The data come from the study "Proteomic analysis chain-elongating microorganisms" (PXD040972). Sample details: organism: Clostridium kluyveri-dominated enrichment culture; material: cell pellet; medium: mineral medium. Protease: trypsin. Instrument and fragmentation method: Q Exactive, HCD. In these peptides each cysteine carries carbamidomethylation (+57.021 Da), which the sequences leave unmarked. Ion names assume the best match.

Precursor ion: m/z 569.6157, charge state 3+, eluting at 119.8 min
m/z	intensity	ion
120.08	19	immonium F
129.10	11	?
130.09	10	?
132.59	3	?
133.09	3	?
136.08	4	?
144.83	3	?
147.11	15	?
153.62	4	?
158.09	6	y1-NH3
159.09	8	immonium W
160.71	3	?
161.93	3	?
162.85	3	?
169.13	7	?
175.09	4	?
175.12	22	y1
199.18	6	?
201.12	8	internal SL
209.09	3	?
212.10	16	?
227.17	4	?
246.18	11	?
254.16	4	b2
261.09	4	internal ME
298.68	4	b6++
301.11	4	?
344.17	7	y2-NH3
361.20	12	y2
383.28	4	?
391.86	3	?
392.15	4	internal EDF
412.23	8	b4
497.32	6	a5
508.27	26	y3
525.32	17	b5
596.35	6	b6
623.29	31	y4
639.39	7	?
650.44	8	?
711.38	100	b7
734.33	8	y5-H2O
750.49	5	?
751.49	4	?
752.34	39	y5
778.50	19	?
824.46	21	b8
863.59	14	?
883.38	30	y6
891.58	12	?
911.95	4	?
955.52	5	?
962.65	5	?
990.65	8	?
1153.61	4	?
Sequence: RPASLADLMEDFWR - 0.99
PTMs: none; Backbone bonds with an ion: 11 of 13